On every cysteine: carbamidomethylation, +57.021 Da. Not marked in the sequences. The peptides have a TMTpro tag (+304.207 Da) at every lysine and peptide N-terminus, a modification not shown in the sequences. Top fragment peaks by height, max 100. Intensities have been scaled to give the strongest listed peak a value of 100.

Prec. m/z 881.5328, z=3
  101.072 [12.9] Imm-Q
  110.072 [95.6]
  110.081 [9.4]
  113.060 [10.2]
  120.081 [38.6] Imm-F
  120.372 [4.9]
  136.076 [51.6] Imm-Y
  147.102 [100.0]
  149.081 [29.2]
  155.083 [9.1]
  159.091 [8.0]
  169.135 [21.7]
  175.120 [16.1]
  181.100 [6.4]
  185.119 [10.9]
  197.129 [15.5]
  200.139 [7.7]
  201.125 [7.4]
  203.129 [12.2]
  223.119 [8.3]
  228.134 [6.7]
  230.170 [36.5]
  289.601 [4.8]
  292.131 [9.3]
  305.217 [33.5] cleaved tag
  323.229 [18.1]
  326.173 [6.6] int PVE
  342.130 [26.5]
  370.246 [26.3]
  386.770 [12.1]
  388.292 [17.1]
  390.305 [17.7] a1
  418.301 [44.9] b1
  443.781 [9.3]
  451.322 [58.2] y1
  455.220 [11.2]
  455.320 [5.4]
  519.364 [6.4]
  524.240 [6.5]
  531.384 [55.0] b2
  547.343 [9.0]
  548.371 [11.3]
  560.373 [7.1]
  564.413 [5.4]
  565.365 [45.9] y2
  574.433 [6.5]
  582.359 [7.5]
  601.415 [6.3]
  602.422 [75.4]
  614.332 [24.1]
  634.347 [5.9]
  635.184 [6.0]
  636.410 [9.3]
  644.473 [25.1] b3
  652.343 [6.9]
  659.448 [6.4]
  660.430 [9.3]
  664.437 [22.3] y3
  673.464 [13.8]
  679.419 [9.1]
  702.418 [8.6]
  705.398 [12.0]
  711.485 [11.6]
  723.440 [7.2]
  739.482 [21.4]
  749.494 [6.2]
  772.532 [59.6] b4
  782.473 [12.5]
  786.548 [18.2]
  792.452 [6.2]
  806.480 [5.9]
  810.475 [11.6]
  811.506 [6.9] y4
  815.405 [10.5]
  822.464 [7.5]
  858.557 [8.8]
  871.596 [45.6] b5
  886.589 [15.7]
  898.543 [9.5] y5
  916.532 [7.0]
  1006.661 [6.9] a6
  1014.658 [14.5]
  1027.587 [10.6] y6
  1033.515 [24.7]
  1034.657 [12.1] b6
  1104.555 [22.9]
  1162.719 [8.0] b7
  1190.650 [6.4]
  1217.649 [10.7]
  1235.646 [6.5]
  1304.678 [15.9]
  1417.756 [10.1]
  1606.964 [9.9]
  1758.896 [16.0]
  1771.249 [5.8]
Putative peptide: LLLQVYQVTGPVESFVNK (prob. 90%)
Precursor error: +16.1 ppm; Explained intensity: 34%; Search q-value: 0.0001; Protein: CUB and Sushi multiple domains 2 (Csmd2, V9GX34); Location: 3455-3472; Taxon: Mus musculus; Order not fixed by the main ion series: V8-V12
Probable second peptide in the scan: ILAHFPEDLSLAFAYGSAVYR, 3+, precursor 882.14. Ions: y1 = 175.120; b3 = 602.422; y6 = 652.343; b4 = 739.482; y7 = 815.405; y9 = 1033.515; y10 = 1104.555; y12 = 1304.678; y13 = 1417.756

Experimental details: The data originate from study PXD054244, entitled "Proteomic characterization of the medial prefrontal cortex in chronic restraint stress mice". Derived from Mus musculus. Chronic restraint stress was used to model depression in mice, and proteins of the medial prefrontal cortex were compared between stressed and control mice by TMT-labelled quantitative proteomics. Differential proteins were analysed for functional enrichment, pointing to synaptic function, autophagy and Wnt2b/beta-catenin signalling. Recorded for this sample: material: medial prefrontal cortex. Digestion of the proteins employed trypsin. Instrument of acquisition: Orbitrap Fusion Lumos.